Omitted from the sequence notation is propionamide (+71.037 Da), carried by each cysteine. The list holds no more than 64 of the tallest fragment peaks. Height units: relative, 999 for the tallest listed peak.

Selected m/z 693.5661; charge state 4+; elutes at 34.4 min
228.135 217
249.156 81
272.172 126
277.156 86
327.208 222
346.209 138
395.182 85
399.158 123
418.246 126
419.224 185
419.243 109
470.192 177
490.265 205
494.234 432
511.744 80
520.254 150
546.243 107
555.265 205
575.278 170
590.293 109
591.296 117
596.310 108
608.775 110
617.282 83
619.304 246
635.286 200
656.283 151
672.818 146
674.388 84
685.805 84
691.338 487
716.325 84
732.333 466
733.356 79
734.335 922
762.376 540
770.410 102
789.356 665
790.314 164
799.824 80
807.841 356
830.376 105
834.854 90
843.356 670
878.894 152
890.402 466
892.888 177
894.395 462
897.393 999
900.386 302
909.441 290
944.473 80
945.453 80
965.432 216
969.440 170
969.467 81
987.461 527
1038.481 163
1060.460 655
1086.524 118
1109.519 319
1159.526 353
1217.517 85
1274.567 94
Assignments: 346.209 y3+, 520.254 y4+, 635.286 y5+, 732.333 y6+, 789.356 y7+, 395.182 y7++, 890.402 y8+, 987.461 y9+, 494.234 y9++, 1086.524 y10+, 546.243 b5+, 790.314 b7+, 608.775 b11++, 685.805 b13++, 807.841 b15++, 843.356 b16++, 892.888 b17++, 969.440 y9-H2O+, 834.854 b16-NH3++, 1060.460 b21-NH3++, 470.192 internal PGEDA
Best match: SSEKNEDFAAHPGEDAVPTGPDCQAK
Confidence: firm
Chemical formula: C115H175N33O45S | Calculated monoisotopic mass: 2770.2141 Da | Error: +7.7 ppm | Intensity explained: 40% | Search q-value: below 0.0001 | Source protein: A-kinase anchor protein 12 (AKAP12, Q02952) | Location: 1457-1482 | Protein's organism: Homo sapiens | Residues the ladder does not order: S1-N5, E6-D7, F8-H11, P12-G13, E14-D15, Q24-K26

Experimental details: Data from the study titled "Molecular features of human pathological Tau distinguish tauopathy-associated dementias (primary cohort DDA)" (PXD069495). Species: Homo sapiens. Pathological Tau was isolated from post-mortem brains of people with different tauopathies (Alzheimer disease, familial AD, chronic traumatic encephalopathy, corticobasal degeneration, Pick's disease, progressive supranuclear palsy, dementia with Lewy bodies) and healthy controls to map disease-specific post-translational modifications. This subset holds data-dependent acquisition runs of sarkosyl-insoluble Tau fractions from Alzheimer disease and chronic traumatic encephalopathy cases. Conditions of this sample: material: cerebral cortex; clinical group: chronic traumatic encephalopathy; extract: sarkosyl-insoluble fraction. Proteolysis: trypsin. These spectra were measured on timsTOF Pro.